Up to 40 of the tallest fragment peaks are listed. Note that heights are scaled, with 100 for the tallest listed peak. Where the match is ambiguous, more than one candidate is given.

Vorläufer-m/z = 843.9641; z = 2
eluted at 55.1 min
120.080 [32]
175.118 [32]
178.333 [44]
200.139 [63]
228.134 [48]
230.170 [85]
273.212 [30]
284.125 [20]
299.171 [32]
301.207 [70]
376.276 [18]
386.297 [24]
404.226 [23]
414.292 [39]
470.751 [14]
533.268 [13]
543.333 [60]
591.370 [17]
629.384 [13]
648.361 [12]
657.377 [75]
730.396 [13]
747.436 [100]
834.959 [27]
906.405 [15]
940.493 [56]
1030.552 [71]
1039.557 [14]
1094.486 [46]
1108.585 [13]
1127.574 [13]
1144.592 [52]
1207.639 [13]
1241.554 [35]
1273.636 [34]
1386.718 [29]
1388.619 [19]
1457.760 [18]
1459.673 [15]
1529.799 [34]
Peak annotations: 747.436 y7 | 230.170 tag ion | 657.377 b4 | 1030.552 y10 | 301.207 b1 | 543.333 b3 | 940.493 b7 | 1144.592 y11 | 414.292 b2 | 1273.636 y12 | 175.118 y1 | 273.212 a1 | 1386.718 y13 | 834.959 p-18^2 | 386.297 a2 | 284.125 internal PAD | 1039.557 b8 | 629.384 a4 | 1207.639 b10-18 | 1127.574 y11-17 | 1108.585 b9-18 | 648.361 y6
Interpretation: (+229.16)-AIENPADVSVISSR (near certain, 99%)
Modified residues: a TMT 6/10/11-plex tag on the N-terminus; Elemental formula: C69[13C]4H124N19[15N]O25; Precursor error: -0.9 ppm; Explained intensity: 64%; Measured neutral mass: 1685.914 Da; Cleavage: one end was not made by the enzyme; Order not fixed by the main ion series: P5-D7, S9-S13

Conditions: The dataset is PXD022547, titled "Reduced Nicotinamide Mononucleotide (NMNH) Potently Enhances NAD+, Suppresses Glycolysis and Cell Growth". Sample: Homo sapiens. Recorded for this sample: material: cultured cells. Digestion protease: trypsin. The instrument in this experiment was Orbitrap Fusion Lumos; ions were fragmented by HCD.